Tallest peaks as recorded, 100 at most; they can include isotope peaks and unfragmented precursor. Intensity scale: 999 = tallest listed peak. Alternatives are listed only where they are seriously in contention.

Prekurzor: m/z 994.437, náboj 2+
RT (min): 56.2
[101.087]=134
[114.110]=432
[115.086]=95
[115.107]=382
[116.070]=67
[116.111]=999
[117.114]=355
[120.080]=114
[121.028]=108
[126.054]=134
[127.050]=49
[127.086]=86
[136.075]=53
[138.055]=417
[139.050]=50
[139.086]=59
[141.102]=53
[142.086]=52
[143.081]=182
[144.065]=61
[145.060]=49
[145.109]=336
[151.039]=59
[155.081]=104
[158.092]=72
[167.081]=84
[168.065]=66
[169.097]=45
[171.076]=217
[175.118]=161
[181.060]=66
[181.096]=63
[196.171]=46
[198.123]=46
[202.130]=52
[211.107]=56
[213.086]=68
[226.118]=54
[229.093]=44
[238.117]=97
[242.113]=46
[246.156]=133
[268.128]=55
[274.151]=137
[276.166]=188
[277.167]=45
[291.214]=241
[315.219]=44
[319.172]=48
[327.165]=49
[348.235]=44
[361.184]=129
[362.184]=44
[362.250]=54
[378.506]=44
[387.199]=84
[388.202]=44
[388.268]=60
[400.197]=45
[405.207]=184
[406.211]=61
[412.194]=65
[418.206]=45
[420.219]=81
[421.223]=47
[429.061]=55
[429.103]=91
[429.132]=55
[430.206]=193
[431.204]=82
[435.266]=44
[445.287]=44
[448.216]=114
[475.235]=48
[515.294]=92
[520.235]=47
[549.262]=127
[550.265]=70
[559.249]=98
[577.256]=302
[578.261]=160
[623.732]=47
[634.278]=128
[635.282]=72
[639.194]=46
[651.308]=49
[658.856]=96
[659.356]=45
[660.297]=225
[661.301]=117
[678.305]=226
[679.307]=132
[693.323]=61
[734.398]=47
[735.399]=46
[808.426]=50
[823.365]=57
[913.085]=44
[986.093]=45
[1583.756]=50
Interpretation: [iTRAQ4plex]-ESSETPDQFMTADETR, 0.99
Elemental formula: C78[13C]3H126N21[15N]O34S
Matched intensity: 54%
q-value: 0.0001
Stretches of unproven order: P6-F9, M10-A12
Ions assigned: 175.118 = y1, 276.166 = y2, 405.207 = y3, 520.235 = y4, 823.365 = y7, 274.151 = b1, 361.184 = b2, 448.216 = b3, 577.256 = b4, 678.305 = b5, 158.092 = y1-NH3, 387.199 = y3-H2O, 430.206 = b3-H2O, 559.249 = b4-H2O, 660.297 = b5-H2O, 246.156 = a1, 420.219 = a3, 549.262 = a4, 120.080 = F immonium, 145.109 = whole tag, 114.110 = tag reporter, 115.107 = tag reporter, 116.111 = tag reporter, 117.114 = tag reporter, 277.167 = y2 13C, 362.184 = b2 13C, 388.202 = y3-H2O 13C, 406.211 = y3 13C, 421.223 = a3 13C, 550.265 = a4 13C, 578.261 = b4 13C, 661.301 = b5-H2O 13C, 679.307 = b5 13C

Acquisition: This one is from Homo sapiens. Sample details: material: brain vessel tissue; groups in itraq mix: control and three intracranial aneurysm subgroups (pooled). Digestion: trypsin. The peptide ions were fragmented by HCD; the mass spectrometer was LTQ Orbitrap.